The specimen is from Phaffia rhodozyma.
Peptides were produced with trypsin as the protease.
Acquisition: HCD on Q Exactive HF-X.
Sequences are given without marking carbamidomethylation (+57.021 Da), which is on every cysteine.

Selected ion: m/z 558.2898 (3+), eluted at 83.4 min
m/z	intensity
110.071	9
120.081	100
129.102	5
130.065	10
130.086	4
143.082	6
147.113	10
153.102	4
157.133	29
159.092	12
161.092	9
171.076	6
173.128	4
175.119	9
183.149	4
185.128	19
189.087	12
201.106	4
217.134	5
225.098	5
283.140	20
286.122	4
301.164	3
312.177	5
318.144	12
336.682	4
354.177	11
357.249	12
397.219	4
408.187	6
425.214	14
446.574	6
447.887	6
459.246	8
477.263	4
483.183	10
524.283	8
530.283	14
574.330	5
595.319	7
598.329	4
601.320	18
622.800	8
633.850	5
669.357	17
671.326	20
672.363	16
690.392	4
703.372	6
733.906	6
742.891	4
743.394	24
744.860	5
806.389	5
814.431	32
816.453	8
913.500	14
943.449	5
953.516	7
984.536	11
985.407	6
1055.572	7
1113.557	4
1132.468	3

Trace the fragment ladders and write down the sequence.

The precursor's neutral mass is 1671.848 Da, given m/z 558.2898 and charge 3+.

y series, read from the C-terminus, beginning at water plus a proton (19.018):
y1 175.119: +156.101 = R
y2 312.177: +137.058 = H
y3 459.246: +147.069 = F
y4 530.283: +71.037 = A
y5 601.320: +71.037 = A
y6 672.363: +71.043 = A
y7 743.394: +71.031 = A
y8 814.431: +71.037 = A
y9 913.500: +99.069 = V
y10 984.536: +71.036 = A
y11 1055.572: +71.036 = A
The gap from the last y ion to the whole peptide (MH+) is 617.28, which corresponds to a stretch that the mass alone does not identify

From these steps alone: [617.28 Da]AAVAAAAAFHR.

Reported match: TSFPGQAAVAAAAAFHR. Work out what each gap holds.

617.28 = TSFPGQ (calculated 617.281)
Whole peptide: calculated 1671.848 Da, measured 1671.848.

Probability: 99%
Assigned peaks:
110.07	Imm-H
120.08	Imm-F
143.08	AA internal
161.09	a_2
171.08	b_2-H2O
175.12	y_1
189.09	b_2
283.14	PGQ internal
301.16	y_5++
312.18	y_2
318.14	b_3-H2O
336.68	y_6++
354.18	PGQA internal
425.21	PGQAA internal
446.57	y_14+++
459.25	y_3
524.28	PGQAAV internal
530.28	y_4
601.32	y_5
669.36	y_14++
672.36	y_6
742.89	y_15++
743.39	y_7
814.43	y_8
913.50	y_9
984.54	y_10
1055.57	y_11